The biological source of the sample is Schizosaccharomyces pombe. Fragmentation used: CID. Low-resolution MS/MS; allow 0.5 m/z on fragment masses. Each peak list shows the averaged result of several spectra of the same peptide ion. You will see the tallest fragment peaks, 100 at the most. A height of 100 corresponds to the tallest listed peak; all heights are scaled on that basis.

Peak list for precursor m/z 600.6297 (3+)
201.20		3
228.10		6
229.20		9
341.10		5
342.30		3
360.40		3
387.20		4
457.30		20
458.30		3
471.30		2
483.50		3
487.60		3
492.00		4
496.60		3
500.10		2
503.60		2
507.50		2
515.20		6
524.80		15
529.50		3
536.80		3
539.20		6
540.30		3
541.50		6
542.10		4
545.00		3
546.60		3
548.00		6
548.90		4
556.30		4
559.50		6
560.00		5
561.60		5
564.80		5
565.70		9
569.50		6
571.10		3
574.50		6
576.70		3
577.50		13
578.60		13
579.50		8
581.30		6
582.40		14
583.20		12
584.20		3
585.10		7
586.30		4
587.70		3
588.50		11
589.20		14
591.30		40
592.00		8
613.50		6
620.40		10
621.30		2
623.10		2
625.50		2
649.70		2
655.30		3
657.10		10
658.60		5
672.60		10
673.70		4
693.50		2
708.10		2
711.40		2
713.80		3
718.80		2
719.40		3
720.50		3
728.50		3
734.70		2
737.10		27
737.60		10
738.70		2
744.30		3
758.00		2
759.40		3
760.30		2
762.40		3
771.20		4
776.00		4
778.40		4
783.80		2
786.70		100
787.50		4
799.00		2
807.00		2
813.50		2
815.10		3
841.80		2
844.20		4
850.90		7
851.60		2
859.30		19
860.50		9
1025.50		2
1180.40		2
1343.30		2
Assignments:
y5	457.30
y6 +Y	620.40
y7 +V	719.40
y12++	613.50
y13++ +S	657.10
y14++ +C[Carbamidomethyl]	737.10
y15++ +V	786.70
y15+++	524.80
b2 +VE	229.20
b12++	672.60
a2	201.20
y5 M+1	458.30
y6 M+1	621.30
Plausible peptides:
1. VEVC[Carbamidomethyl]SFSGSKVYPGAGR - 0.99
Modified residues: carbamidomethylation on C4
Explained intensity: 33%
Backbone bonds with an ion: 7 of 16
Order not fixed by the main ion series: V1-E2, F6-K10, P13-R17